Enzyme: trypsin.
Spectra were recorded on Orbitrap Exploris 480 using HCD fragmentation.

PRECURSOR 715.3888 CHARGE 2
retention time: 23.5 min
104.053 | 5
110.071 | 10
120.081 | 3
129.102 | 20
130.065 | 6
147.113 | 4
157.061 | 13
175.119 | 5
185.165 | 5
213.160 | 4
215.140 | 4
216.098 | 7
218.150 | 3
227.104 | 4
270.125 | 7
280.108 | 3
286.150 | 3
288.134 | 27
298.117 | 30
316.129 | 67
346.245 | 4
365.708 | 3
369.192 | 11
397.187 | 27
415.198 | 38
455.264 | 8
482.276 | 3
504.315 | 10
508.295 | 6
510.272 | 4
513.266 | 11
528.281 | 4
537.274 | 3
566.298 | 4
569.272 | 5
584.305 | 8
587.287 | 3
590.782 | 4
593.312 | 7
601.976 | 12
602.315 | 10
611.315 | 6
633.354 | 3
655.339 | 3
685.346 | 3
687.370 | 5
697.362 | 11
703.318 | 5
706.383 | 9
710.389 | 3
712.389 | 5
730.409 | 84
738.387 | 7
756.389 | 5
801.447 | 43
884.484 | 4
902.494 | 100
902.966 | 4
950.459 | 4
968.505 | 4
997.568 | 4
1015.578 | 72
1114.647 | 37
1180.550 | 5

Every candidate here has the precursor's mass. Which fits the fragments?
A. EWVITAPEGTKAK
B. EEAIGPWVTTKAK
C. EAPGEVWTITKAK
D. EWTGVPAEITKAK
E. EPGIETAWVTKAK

A

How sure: very high, 99%
What each peak is: y1 (147.113), y2 (218.150), y3 (346.245), y5 (504.315), y6 (633.354), y7 (730.409), y7++ (365.708), y8 (801.447), y9 (902.494), y10 (1015.578), y10++ (508.295), y11 (1114.647), b2 (316.129), b3 (415.198), b4 (528.281), y1-H2O (129.102), y9-H2O (884.484), y10-H2O (997.568), b2-H2O (298.117), b3-H2O (397.187), b4-H2O (510.272), b5-H2O (611.315), a2 (288.134), precursor-H2O++ (706.383), int. VI-CO (185.165), int. VI (213.160), int. IT (215.140), int. PE (227.104), int. PEGTK (513.266), int. PEGTKA (584.305)